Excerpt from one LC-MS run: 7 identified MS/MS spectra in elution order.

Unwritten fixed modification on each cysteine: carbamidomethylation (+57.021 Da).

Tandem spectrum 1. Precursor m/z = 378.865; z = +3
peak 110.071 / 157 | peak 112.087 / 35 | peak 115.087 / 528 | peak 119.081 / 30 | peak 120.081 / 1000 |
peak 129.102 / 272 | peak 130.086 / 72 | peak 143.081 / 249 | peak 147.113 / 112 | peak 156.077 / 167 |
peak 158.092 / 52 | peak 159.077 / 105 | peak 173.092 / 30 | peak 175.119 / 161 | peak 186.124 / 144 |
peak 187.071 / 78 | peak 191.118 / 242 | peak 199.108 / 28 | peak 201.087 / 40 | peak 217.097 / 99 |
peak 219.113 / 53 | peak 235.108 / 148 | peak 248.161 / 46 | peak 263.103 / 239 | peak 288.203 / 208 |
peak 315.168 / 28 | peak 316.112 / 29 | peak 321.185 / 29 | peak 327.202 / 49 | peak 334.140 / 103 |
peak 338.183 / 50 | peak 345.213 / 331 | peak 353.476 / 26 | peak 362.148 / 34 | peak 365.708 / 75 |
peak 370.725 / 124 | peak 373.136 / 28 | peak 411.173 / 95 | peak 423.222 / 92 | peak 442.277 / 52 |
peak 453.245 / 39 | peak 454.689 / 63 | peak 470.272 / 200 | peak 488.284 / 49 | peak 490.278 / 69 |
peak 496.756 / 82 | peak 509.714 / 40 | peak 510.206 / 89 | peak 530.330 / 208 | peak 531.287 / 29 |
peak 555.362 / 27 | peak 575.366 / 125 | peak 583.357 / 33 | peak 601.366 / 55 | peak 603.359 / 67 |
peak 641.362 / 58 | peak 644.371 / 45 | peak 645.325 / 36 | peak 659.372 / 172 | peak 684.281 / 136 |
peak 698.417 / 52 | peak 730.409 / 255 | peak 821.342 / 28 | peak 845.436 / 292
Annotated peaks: y1 147.113 | y2 248.161 | y3 345.213 | y5 530.330 | y6 659.372 | y7 730.409 | y7^2+ 365.708 | y8 845.436 | y8^2+ 423.222 | y9^2+ 496.756 | b2 143.081 | y1-18 129.102 | y1-17 130.086 | y3-18 327.202 | y6-18 641.362 | y6-18^2+ 321.185 | a2 115.087 | internal DA-28 159.077 | internal AE-28 173.092 | internal GK 186.124 | internal DA 187.071 | internal AF-28 191.118 | internal PT 199.108 | internal AE 201.087 | internal AF 219.113 | internal FD-28 235.108 | internal FD 263.103 | internal EGK 315.168 | internal DAE 316.112 | internal AFD 334.140 | internal DAEG 373.136 | imm(F) 120.081
ID: AAFDAEGKPTK
Est. probability: 0.99
Alternatives: none found

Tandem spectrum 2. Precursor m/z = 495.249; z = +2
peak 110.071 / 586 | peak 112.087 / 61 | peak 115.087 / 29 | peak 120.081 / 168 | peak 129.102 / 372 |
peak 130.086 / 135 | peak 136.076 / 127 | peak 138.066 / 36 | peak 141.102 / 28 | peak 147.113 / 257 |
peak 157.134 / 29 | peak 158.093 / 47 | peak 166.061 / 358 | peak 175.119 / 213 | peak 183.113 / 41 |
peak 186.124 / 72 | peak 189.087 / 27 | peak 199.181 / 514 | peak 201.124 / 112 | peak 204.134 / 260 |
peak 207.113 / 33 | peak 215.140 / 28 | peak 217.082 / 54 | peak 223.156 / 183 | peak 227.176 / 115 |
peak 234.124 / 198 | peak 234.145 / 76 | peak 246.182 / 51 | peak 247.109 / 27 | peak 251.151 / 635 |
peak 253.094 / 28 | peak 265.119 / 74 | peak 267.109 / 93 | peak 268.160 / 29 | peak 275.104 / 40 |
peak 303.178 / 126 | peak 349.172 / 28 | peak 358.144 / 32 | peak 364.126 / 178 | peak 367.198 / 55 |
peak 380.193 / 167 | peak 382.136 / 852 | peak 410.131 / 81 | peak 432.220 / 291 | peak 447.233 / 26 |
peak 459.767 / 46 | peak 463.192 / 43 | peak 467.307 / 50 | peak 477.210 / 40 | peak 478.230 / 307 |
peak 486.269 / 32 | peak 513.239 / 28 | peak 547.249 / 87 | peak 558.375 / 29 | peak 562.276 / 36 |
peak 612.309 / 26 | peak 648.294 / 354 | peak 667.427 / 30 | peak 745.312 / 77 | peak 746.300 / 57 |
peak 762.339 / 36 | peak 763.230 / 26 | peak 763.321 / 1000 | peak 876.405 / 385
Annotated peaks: y1 175.119 | y3 303.178 | y4 432.220 | y5 547.249 | y6 648.294 | y7 763.321 | y8 876.405 | b2 227.176 | y1-17 158.093 | y5-18^2+ 265.119 | y7-18 745.312 | y7-17 746.300 | a2 199.181 | imm(R-17) 112.087
ID: ILDTDEGAR
Est. probability: 0.99
Alternatives: none found

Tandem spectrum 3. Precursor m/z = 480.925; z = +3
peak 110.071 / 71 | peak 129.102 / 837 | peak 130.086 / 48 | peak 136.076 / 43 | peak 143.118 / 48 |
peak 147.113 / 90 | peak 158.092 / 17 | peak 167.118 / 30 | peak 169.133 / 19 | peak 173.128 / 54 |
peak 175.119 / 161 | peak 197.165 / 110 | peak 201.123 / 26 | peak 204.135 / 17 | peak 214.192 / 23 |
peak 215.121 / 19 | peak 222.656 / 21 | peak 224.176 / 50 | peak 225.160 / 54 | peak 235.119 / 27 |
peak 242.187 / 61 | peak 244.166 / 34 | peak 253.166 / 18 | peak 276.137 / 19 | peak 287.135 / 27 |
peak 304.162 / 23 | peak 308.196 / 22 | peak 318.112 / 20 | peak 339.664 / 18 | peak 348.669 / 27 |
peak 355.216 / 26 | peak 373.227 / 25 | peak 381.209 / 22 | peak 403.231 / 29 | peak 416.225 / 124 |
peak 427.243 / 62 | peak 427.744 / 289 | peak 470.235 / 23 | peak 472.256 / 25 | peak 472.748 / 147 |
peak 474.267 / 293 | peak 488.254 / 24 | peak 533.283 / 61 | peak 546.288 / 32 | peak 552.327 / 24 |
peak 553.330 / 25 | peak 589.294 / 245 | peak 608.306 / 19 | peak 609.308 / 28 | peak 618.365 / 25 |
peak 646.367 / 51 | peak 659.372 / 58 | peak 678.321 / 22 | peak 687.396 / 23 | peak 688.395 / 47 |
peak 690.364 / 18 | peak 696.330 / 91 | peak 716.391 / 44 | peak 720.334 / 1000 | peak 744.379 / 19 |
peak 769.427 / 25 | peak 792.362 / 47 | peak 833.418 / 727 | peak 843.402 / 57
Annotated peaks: y1 147.113 | y2 204.135 | y4 470.235 | y6 696.330 | y6^2+ 348.669 | b2 235.119 | b6 533.283 | b7 646.367 | y1-18 129.102 | y1-17 130.086 | y6-18 678.321 | y6-18^2+ 339.664 | imm(H) 110.071
ID: HPGAVAIVPEHEGK
Est. probability: 0.90
Alternatives: none found
Apparently also in the isolation window: KLMDAVER (2+, m/z 481.26): y1 175.119 | b2 242.187 | y2 304.162 | b3 373.227 | y3 403.231 | y4 474.267 | b4 488.254 | y5 589.294 | y6 720.334 | y7 833.418

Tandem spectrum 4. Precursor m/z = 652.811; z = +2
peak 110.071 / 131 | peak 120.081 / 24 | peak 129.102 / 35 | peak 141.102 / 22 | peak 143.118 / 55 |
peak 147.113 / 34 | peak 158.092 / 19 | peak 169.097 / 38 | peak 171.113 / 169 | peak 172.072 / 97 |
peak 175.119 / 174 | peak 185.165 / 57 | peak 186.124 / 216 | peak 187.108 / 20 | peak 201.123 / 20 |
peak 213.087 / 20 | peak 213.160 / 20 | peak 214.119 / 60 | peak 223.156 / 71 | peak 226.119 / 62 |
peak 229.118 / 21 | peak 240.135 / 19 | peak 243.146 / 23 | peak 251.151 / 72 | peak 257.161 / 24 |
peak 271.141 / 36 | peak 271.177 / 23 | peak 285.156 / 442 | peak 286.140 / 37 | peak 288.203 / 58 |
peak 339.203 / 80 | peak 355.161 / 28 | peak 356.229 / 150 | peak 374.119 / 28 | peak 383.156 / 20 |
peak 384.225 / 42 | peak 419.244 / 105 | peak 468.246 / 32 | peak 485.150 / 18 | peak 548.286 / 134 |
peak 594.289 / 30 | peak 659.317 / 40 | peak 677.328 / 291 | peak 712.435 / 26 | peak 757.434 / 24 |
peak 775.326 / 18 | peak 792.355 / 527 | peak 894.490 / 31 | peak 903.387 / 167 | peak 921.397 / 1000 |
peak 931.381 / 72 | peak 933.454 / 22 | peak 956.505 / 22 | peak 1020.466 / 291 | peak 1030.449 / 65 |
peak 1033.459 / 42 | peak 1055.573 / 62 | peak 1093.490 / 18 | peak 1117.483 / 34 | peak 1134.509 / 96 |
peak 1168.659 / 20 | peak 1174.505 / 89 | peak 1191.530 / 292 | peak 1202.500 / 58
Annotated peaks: y1 175.119 | y2 288.203 | y3 419.244 | y4 548.286 | y5 677.328 | y6 792.355 | y7 921.397 | y8 1020.466 | y9 1134.509 | y10 1191.530 | b2 171.113 | b3 285.156 | b4 384.225 | y1-17 158.092 | y2-17 271.177 | y5-18 659.317 | y6-17 775.326 | y7-18 903.387 | y9-17 1117.483 | y10-17 1174.505 | a2 143.118 | a3 257.161 | a4 356.229 | internal GN 172.072 | internal NV-28 186.124 | internal VE-28 201.123 | internal NV 214.119 | internal VE 229.118 | internal GNV 271.141 | internal EDE 374.119
ID: LGNVEDEEMLR
Est. probability: 0.99
Alternatives: none found
Apparently also in the isolation window: HLVDEPQNLIK (2+, m/z 653.36): y1 147.113 | b2 251.151 | b5 594.289 | y6 712.435 | y8 956.505 | y9 1055.573 | y10 1168.659

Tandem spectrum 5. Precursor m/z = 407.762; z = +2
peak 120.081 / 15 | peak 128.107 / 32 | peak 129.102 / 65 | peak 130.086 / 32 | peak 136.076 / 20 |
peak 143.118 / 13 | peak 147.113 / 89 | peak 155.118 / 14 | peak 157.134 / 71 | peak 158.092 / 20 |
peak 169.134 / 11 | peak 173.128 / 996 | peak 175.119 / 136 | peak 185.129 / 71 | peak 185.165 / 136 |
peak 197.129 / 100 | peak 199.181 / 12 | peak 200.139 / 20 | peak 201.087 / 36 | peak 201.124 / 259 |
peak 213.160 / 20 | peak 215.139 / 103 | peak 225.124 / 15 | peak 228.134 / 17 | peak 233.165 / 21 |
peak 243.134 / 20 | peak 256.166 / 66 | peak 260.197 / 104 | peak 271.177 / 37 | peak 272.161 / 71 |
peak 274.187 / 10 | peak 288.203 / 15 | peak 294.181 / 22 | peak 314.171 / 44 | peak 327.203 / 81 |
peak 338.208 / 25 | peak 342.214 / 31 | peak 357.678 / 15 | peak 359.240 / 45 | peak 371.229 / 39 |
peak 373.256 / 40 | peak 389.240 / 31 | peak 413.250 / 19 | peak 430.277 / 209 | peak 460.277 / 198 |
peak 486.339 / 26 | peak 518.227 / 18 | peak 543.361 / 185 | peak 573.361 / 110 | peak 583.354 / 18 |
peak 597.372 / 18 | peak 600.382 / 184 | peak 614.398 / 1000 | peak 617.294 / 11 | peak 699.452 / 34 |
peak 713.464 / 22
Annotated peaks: y1 175.119 | y2 288.203 | y3 359.240 | y4 430.277 | y5 543.361 | y6 614.398 | y7 713.464 | b2 201.124 | b3 272.161 | y1-17 158.092 | y2-17 271.177 | y3-17 342.214 | y4-17 413.250 | y6-17 597.372 | a2 173.128 | internal AL-28 157.134 | internal AL 185.129 | internal ALA 256.166 | internal ALAA 327.203
ID: TVALAALR
Est. probability: 0.99
Alternatives: none found

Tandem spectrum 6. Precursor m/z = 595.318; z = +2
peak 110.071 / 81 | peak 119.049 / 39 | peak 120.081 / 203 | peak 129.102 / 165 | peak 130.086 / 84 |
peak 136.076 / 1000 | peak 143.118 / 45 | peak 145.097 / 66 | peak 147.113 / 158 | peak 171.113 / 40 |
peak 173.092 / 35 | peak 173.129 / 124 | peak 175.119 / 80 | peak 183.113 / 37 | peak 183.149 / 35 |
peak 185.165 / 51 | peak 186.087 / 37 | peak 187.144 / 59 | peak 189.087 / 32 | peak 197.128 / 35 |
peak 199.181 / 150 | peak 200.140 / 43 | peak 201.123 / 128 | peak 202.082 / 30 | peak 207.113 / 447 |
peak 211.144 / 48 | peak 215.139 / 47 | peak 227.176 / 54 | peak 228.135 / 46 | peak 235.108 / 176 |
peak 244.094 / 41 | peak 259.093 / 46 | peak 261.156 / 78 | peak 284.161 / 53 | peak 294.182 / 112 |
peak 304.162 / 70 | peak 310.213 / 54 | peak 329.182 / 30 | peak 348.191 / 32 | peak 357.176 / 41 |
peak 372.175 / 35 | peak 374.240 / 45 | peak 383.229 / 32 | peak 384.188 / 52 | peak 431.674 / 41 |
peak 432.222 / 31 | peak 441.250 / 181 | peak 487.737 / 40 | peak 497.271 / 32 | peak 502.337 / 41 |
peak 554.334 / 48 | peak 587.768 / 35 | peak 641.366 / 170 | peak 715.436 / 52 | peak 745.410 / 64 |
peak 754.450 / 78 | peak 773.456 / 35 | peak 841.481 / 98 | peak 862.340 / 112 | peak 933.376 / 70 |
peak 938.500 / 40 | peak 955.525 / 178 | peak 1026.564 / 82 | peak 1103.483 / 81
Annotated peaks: y1 147.113 | y2 294.182 | y3 441.250 | y4 554.334 | y5 641.366 | y6 754.450 | y7 841.481 | y8 955.525 | y9 1026.564 | b2 235.108 | y1-18 129.102 | y1-17 130.086 | y8-17 938.500 | a2 207.113 | internal SL-28 173.129 | internal SL-18 183.113 | internal AN 186.087 | internal SL 201.123 | internal NS 202.082 | internal SIF 348.191 | imm(F) 120.081 | imm(Y) 136.076
ID: YANSLSIFFK
Est. probability: 0.99
Alternatives: none found

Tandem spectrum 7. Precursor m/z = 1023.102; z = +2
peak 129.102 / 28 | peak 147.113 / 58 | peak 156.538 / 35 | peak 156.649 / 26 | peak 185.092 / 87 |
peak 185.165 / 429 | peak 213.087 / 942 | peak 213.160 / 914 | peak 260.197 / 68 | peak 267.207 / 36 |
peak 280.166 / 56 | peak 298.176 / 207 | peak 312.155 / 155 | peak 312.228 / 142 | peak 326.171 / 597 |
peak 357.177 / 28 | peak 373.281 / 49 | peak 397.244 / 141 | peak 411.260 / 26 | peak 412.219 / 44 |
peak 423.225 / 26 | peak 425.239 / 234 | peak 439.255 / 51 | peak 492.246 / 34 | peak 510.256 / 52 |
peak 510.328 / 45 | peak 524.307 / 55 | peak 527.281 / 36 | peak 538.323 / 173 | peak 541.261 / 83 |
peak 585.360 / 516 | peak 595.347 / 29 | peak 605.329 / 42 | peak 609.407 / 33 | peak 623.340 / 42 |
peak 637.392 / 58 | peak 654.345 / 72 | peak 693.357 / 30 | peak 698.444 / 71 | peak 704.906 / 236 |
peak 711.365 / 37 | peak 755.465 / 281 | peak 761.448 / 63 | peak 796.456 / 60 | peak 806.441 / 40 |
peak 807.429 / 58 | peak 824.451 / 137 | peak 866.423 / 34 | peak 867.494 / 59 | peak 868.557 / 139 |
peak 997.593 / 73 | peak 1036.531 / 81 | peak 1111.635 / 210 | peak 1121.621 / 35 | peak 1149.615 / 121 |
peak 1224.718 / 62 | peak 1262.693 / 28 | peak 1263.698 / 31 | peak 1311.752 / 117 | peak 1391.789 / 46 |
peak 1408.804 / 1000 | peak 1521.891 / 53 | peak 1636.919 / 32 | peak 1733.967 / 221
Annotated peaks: y1 147.113 | y2 260.197 | y3 373.281 | y5 585.360 | y6 698.444 | y7 755.465 | y8 868.557 | y9 997.593 | y10 1111.635 | y11 1224.718 | y12 1311.752 | y13 1408.804 | y13^2+ 704.906 | y14 1521.891 | y14^2+ 761.448 | y15 1636.919 | y16 1733.967 | y16^2+ 867.494 | b2 213.160 | b3 312.228 | b5 524.307 | b6 637.392 | y1-18 129.102 | y13-17 1391.789 | a2 185.165 | internal PS 185.092 | internal PD 213.087 | internal IPS-18 280.166 | internal IPS 298.176 | internal VPD 312.155 | internal PDI 326.171 | internal INE 357.177 | internal IPSI 411.260 | internal PSIN 412.219 | internal PDIP 423.225 | internal IVPD 425.239 | internal LPDI 439.255 | internal PDIPS 510.256 | internal PSINE 541.261 | internal PDIPSI 623.340 | internal PSINEL 654.345
ID: VIVPDIPSINELGLPDILK
Est. probability: 0.99
Alternatives: none found

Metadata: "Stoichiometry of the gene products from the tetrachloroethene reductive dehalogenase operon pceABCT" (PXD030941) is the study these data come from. Source species: Dehalobacter restrictus. The protease here was trypsin. Fragment spectra were generated by HCD and measured on Orbitrap Exploris 480.